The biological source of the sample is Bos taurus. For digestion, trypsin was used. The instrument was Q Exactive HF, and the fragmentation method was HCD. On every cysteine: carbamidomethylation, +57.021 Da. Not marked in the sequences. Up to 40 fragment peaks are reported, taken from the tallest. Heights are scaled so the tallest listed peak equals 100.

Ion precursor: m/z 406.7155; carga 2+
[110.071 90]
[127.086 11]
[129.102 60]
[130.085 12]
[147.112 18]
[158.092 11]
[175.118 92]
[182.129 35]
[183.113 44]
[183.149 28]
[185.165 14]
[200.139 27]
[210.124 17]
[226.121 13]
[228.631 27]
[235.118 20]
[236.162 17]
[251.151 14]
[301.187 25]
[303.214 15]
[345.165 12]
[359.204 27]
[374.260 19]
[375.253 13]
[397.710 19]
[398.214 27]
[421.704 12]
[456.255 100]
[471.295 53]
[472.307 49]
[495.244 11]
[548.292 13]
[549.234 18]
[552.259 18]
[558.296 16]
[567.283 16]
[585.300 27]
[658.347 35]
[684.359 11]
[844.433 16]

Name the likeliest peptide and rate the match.
QVEPPSR
Certainty: 0.99
Next best: none close

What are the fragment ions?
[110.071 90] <n/a>
[127.086 11] <n/a>
[129.102 60] <n/a>
[130.085 12] <n/a>
[147.112 18] <n/a>
[158.092 11] <y1-NH3>
[175.118 92] <y1>
[182.129 35] <n/a>
[183.113 44] <n/a>
[183.149 28] <n/a>
[185.165 14] <n/a>
[200.139 27] <a2>
[210.124 17] <b2-H2O>
[226.121 13] <n/a>
[228.631 27] <y4 2+>
[235.118 20] <n/a>
[236.162 17] <n/a>
[251.151 14] <n/a>
[301.187 25] <n/a>
[303.214 15] <n/a>
[345.165 12] <n/a>
[359.204 27] <y3>
[374.260 19] <n/a>
[375.253 13] <n/a>
[397.710 19] <precursor-H2O 2+>
[398.214 27] <n/a>
[421.704 12] <n/a>
[456.255 100] <y4>
[471.295 53] <n/a>
[472.307 49] <n/a>
[495.244 11] <n/a>
[548.292 13] <n/a>
[549.234 18] <n/a>
[552.259 18] <n/a>
[558.296 16] <n/a>
[567.283 16] <y5-H2O>
[585.300 27] <y5>
[658.347 35] <n/a>
[684.359 11] <y6>
[844.433 16] <n/a>

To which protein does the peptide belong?
Elongation factor 1-delta (EEF1D, A5D989), residues 137 to 143 (not unique: other genes encoding it, 1).

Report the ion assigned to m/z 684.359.
m/z 684.359, ion y6, the last 6 residues (VEPPSR), charge 1+.

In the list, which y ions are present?
y1, y3, y4, y5 and y6.